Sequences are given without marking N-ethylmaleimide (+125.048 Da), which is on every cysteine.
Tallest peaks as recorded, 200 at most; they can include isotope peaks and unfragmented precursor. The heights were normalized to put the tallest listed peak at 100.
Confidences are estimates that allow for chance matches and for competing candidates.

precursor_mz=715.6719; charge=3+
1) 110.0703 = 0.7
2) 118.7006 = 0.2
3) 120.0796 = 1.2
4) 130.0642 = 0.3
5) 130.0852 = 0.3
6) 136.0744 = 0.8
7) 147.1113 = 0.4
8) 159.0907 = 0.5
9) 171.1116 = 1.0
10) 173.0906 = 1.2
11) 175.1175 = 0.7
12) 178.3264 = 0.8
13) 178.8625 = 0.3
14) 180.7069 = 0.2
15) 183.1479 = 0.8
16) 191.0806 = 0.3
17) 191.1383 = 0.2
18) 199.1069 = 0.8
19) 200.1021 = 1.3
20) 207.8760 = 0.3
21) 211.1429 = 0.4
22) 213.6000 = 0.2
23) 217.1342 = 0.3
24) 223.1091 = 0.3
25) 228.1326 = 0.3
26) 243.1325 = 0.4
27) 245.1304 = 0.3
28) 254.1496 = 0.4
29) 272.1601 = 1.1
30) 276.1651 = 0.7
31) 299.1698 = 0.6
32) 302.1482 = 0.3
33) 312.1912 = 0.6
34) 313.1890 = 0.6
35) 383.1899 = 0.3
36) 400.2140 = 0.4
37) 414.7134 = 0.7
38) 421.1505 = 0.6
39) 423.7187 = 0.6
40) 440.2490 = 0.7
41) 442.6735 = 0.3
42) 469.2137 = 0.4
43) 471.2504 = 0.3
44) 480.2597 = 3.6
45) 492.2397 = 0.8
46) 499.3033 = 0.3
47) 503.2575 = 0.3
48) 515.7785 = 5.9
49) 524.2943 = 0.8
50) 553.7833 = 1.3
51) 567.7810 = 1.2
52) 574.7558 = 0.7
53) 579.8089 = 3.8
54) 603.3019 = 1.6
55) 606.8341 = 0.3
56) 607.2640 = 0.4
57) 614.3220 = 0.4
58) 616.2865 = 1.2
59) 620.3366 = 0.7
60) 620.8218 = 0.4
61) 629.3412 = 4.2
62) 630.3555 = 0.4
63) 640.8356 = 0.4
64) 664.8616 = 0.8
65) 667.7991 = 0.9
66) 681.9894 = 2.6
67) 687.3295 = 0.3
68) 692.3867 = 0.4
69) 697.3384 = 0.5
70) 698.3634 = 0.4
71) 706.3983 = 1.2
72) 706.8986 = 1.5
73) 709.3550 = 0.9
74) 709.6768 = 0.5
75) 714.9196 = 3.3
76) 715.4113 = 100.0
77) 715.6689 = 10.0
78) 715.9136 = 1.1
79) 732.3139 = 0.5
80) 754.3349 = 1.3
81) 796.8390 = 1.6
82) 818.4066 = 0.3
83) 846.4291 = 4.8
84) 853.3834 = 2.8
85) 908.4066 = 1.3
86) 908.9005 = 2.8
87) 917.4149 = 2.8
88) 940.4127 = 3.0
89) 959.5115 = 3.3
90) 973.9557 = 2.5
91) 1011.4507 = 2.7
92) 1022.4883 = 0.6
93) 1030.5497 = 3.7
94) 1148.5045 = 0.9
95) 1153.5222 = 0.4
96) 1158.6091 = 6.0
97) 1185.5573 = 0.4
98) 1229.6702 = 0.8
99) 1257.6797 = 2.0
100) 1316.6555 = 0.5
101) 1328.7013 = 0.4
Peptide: TPIQLEEWHAWFDSETR (99%)
Molecular formula: C98H137N25O30
Calculated monoisotopic mass: 2143.9963 Da
Error: -1.1 ppm
Share of listed intensity explained: 22%
Bond coverage: 15 of 16
Order not fixed by the main ion series: S14-E15
Marked peaks: 110.07 -> imm H, 120.08 -> imm F, 159.09 -> imm W, 171.11 -> a2, 175.12 -> y1, 199.11 -> b2, 276.17 -> y2, 312.19 -> b3, 440.25 -> b4, 492.24 -> y4, 567.78 -> b9^2, 574.76 -> y9^2, 603.30 -> b10^2, 607.26 -> y5, 667.80 -> y10^2, 681.99 -> y16^3, 687.33 -> b11-18^2, 709.68 -> precursor-18^3, 715.67 -> precursor^3, 732.31 -> y11^2, 754.33 -> y6, 796.84 -> y12^2, 853.38 -> y13^2, 908.41 -> y14-18^2, 908.90 -> y14-17^2, 917.41 -> y14^2, 940.41 -> y7, 973.96 -> y15^2, 1011.45 -> y8, 1022.49 -> y16^2, 1148.50 -> y9

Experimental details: The study's record names Yarrowia lipolytica and Rhodotorula toruloides. The sample: strain: IFO0880; material: cells; method: label-free data-dependent acquisition, Orbitrap Fusion Lumos. For digestion, trypsin was used. These are HCD spectra.